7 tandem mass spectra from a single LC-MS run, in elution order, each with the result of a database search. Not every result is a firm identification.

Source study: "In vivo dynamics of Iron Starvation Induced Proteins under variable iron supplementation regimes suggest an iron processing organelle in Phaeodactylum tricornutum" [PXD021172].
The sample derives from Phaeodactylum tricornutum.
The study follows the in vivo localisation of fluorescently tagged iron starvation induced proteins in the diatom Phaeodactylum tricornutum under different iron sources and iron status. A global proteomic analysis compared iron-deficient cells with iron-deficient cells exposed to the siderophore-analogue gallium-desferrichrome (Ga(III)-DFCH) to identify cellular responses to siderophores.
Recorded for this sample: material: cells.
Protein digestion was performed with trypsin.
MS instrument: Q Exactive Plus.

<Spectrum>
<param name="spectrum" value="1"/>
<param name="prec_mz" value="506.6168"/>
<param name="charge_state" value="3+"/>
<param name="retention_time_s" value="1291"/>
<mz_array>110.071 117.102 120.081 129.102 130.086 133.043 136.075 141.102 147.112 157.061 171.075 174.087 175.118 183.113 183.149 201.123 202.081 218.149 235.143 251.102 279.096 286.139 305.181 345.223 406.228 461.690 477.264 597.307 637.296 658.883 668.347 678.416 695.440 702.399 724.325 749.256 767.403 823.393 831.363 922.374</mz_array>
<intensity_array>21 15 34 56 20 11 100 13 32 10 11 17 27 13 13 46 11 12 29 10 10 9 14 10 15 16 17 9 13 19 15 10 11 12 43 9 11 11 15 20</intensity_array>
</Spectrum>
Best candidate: NSIK(me3)PIVSC(cam)ATSAK
Certainty: strong
Calculated mass: 1516.8283 Da
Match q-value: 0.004
Protein match: Complex I-75kD (nad11-a, F1DGQ2)
Precursor neutral mass: 1516.829 Da
Annotated peaks: 129.102 [y1-H2O] | 201.123 [y2-NH3] | 724.325 [y7] | 147.112 [y1] | 130.086 [y1-NH3] | 658.883 [y12^2] | 477.264 [y5] | 174.087 [a2] | 406.228 [y4] | 305.181 [y3] | 637.296 [y6] | 702.399 [y13^2] | 218.149 [y2] | 823.393 [y8] | 202.081 [b2] | 695.440 [b6] | 133.043 [immonium C(cam)] | 678.416 [b6-NH3]

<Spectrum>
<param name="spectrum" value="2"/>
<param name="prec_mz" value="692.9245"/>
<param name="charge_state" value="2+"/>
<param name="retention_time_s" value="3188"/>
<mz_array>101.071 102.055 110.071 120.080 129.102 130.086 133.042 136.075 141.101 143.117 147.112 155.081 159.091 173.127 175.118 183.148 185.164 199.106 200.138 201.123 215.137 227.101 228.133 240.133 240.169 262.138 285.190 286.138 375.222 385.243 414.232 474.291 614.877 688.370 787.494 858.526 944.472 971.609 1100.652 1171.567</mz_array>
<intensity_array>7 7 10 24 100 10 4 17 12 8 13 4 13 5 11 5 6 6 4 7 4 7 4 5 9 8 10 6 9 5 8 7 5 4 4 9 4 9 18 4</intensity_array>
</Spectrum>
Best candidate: (cam)-VKEIASLLVLDK
Certainty: strong
Calculated mass: 1383.8337 Da
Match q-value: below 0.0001
Protein match: AAA+ ATPase domain-containing protein (PHATRDRAFT_42728, B7FPB9)
Precursor neutral mass: 1383.834 Da
Annotated peaks: 129.102 [a1] | 1100.652 [y10] | 147.112 [y1] | 285.190 [b2] | 130.086 [y1-NH3] | 971.609 [y9] | 375.222 [y3] | 858.526 [y8] | 414.232 [b3] | 262.138 [y2] | 201.123 [SL internal] | 102.055 [immonium E] | 474.291 [y4] | 614.877 [y11^2] | 173.127 [SL-CO internal] | 385.243 [y7-H2O^2] | 787.494 [y7]

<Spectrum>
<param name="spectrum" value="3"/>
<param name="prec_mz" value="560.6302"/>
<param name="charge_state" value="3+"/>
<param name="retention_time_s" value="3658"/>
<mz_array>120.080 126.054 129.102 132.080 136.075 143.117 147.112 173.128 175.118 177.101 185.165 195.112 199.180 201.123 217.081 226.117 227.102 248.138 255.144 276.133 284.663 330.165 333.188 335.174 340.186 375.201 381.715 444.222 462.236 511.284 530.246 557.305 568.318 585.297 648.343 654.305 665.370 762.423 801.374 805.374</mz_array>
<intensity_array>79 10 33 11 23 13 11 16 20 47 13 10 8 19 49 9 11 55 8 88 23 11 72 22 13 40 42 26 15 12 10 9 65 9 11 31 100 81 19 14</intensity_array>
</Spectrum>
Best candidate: (cam)-FAVSLDDLPPPQAPR
Certainty: moderate
Precursor neutral mass: 1678.869 Da
Annotated peaks: 665.370 [y6] | 276.133 [b2] | 762.423 [y7] | 120.080 [immonium F] | 333.188 [y6^2] | 568.318 [y5] | 248.138 [a2] | 177.101 [a1] | 381.715 [y7^2] | 375.201 [b3] | 444.222 [b4-H2O] | 284.663 [y5^2] | 175.118 [y1] | 201.123 [SL internal] | 173.128 [SL-CO internal] | 462.236 [b4] | 805.374 [b7] | 648.343 [y6-NH3] | 195.112 [PP internal] | 557.305 [b5-H2O] | 226.117 [PQ internal] | 255.144 [y2-NH3]

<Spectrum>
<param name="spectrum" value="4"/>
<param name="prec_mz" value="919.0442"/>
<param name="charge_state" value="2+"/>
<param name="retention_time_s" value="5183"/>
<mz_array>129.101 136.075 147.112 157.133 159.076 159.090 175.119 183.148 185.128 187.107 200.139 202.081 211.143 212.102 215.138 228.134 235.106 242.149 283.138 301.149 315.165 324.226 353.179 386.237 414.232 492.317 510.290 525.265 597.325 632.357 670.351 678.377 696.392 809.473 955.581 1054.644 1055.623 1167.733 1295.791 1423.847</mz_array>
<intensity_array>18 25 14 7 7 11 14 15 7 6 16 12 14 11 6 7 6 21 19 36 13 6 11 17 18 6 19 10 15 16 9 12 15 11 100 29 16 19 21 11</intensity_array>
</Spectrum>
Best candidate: VSNLQQLVPLLE(cam)SVIK
Certainty: moderate
Precursor neutral mass: 1836.074 Da
Annotated peaks: 955.581 [y8] | 301.149 [b3] | 1054.644 [y9] | 1295.791 [y11] | 242.149 [LQ internal] | 510.290 [PLLE(cam) internal] | 283.138 [b3-H2O] | 1167.733 [y10] | 129.101 [y1-H2O] | 414.232 [b4] | 386.237 [a4] | 200.139 [NL-CO internal] | 632.357 [y5] | 696.392 [PLLE(cam)SV internal] | 597.325 [PLLE(cam)S internal] | 183.148 [PL-CO internal] | 147.112 [y1] | 211.143 [PL internal] | 315.165 [SNL internal] | 202.081 [SN internal] | 1423.847 [y12] | 525.265 [b5-NH3] | 670.351 [b6] | 228.134 [NL internal] | 324.226 [PLL internal] | 187.107 [b2]

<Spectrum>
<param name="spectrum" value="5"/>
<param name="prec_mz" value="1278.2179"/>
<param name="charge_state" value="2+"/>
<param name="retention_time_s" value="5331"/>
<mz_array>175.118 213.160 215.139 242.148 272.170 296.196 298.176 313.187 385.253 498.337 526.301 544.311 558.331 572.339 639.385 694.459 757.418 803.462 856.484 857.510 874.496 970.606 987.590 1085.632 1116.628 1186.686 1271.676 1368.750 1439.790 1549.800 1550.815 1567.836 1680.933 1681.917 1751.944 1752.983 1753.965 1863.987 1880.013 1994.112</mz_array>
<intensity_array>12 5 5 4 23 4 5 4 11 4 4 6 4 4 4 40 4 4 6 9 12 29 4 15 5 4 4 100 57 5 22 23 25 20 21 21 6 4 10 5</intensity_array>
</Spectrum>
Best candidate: VLFTTLQALQAPADDLYPVLLPR selected as M+1
Certainty: very strong
Calculated mass: 2553.4207 Da
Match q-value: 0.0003
Protein match: Uncharacterized protein (PHATRDRAFT_50441, B7GE47)
Precursor neutral mass: 2554.421 Da (M+1 peak)
Annotated peaks: 1368.750 [y12] | 1439.790 [y13] | 694.459 [y6] | 970.606 [y8] | 1680.933 [y15] | 1567.836 [y14] | 272.170 [y2] | 1550.815 [y14-NH3] | 1751.944 [y16] | 1085.632 [y9] | 874.496 [b8] | 175.118 [y1] | 385.253 [y3] | 1880.013 [y17] | 857.510 [y7] | 544.311 [b5-H2O] | 856.484 [b8-H2O] | 213.160 [b2] | 215.139 [TL internal] | 498.337 [y4] | 242.148 [LQ internal] | 803.462 [b7] | 1271.676 [y11] | 1186.686 [b11] | 313.187 [LQA internal] | 987.590 [b9]

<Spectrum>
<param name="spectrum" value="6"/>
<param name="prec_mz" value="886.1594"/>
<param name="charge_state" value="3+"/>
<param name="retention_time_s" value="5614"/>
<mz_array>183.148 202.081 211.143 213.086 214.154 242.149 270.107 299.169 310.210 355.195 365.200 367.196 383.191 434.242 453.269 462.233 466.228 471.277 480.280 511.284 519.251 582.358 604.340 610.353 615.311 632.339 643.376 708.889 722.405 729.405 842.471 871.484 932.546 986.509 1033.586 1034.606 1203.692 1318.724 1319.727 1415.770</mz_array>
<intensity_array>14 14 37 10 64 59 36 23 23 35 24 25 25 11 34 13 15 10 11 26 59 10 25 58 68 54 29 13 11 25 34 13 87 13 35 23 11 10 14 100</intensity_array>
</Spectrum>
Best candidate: (cam)-LAGYGLPLVSNVPDGLTPLLEIYGK
Certainty: moderate
Precursor neutral mass: 2655.456 Da
Annotated peaks: 1415.770 [y13] | 932.546 [y8] | 214.154 [a2] | 519.251 [b5] | 242.149 [b2] | 610.353 [PLVSNV internal] | 632.339 [b6] | 211.143 [LP internal] | 270.107 [PDG internal] | 1033.586 [y9] | 842.471 [b8] | 453.269 [PLLE internal] | 511.284 [PLVSN internal] | 604.340 [a6] | 367.196 [y3] | 383.191 [PDGL internal] | 299.169 [b3] | 310.210 [PLV internal] | 183.148 [LP-CO internal] | 202.081 [SN internal] | 1319.727 [y12 isotope] | 462.233 [b4] | 722.405 [y6] | 1203.692 [y11] | 480.280 [y4] | 213.086 [PD internal] | 1318.724 [y12]

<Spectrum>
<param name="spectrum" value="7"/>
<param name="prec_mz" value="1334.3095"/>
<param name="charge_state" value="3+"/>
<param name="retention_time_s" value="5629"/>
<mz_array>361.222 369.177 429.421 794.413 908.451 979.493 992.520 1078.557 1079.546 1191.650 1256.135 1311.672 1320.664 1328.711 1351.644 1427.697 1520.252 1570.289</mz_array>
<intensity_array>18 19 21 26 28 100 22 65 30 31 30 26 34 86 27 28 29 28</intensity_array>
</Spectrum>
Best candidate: AEVDGQDFTNANVELDANNAGADLNIHLVANAGSAFSVR selected as M+1
Certainty: weak
Runners-up: AEVDGQDFTNANVELDANNAGADLN(deam)IHLVANAGSAFSVR (very weak)
Either deamidation, or the instrument picked a heavier isotope.
Precursor neutral mass: 3999.907 Da (M+1 peak)
Annotated peaks, taking the likeliest candidate: 979.493 [y10] | 1328.711 [y13] | 1078.557 [y11] | 1191.650 [y12] | 908.451 [y9] | 794.413 [y8] | 1311.672 [y13-NH3] | 361.222 [y3]